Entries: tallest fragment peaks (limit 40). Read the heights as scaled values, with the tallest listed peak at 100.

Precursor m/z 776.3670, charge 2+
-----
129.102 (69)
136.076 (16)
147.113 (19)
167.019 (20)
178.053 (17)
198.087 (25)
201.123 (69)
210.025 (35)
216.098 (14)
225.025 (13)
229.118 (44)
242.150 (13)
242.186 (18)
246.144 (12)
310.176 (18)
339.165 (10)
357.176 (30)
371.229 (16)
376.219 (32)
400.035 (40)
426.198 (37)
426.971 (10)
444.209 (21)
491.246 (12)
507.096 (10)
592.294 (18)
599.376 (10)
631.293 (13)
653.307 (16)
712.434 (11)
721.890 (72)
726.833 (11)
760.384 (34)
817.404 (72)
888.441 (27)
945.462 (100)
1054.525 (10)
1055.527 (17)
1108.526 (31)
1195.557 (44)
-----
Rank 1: DLQSYGAGPATN[Deamidated]GTAK (0.99)
Modifications: deamidation on N12
Elemental formula: C65H102N18O26
Calculated mass: 1550.7213 Da
Precursor error: -1.2 ppm
Explained intensity: 68%
Cleavages seen: 11 of 15
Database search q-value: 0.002
Protein's organism: Porites lobata
Measured neutral mass: 1550.719 Da
Stretches of unproven order: D1-L2, P9-A10, G13-A15
Matched peaks:
y1-18 129.102
Imm-Y 136.076
y1 147.113
int QS-18 198.087
a2 201.123
int QS 216.098
b2 229.118
int LQ 242.150
b3-18 339.165
b3 357.176
y4 376.219
b4-18 426.198
b4 444.209
y5 491.246
y6 592.294
y14-18^2+ 653.307
y8 760.384
y9 817.404
y10 888.441
y11 945.462
y12 1108.526
y13 1195.557

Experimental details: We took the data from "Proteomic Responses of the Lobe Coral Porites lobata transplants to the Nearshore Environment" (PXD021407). The material is from Porites lobata. Sample conditions: material: coral fragment; extract: host S9 post-mitochondrial protein fraction, tryptic digest. Proteins were proteolysed with trypsin. Fragmentation was carried out by HCD, with Q Exactive as the instrument.